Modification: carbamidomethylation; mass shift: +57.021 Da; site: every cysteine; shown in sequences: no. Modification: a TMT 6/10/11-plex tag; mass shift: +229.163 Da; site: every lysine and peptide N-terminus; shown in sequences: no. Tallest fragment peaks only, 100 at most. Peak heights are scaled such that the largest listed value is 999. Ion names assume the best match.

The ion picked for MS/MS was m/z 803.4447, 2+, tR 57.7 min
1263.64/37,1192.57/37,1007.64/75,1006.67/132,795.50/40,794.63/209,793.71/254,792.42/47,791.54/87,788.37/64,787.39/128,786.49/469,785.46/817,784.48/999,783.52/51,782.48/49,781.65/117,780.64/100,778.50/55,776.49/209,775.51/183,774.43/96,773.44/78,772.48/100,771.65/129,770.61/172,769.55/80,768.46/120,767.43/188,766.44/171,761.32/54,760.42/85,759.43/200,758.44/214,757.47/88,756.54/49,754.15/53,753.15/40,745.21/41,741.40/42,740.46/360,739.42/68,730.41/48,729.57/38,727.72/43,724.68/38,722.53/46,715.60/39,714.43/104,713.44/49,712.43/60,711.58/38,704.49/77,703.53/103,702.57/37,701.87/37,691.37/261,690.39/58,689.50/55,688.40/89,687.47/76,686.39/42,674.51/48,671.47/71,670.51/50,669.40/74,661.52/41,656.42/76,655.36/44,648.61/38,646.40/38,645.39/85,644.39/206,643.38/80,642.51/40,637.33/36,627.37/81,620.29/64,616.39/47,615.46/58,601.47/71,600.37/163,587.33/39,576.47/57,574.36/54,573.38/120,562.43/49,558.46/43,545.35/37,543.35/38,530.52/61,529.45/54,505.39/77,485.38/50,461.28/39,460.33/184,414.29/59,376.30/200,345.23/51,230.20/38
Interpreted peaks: 376.30: y1, 414.29: b2, 460.33: y6^2+, 485.38: b3, 505.39: y2, 558.46: y3-H2O, 576.47: y3, 600.37: b4, 601.47: b4 isotope, 669.40: b5-H2O, 686.39: y4-H2O, 774.43: y5-NH3, 791.54: y5, 792.42: y5 isotope, 1006.67: y7, 1007.64: y7 isotope, 1192.57: y9, 1263.64: y10
What it could be:
1. LAADSQSQAEK (90%)
Modifications: only the fixed ones; Chemical formula: C62[13C]8H118N16[15N]2O24; Precursor mass error: -1.7 ppm; Intensity explained: 14%; Bonds covered: 9 of 10; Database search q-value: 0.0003; Precursor neutral mass: 1604.875 Da; Order taken from the database: S7-Q8

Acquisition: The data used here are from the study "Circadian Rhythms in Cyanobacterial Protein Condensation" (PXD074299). Taxon: Synechococcus elongatus PCC 7942 = FACHB-805. The study asks how the circadian clock controls glycogen metabolism in the cyanobacterium Synechococcus elongatus PCC 7942, focusing on rhythmic condensation of glycogen synthase GlgA. Cells collected at dawn and dusk were separated into insoluble pellet and soluble supernatant fractions, and their proteomes were compared by TMT-labelled quantitative proteomics. The sample: strain: PCC 7942; time: dawn; extract: insoluble pellet fraction. Digestion enzyme: trypsin. Measured on Orbitrap Fusion Lumos (CID). Fragment tolerance: 0.5 m/z.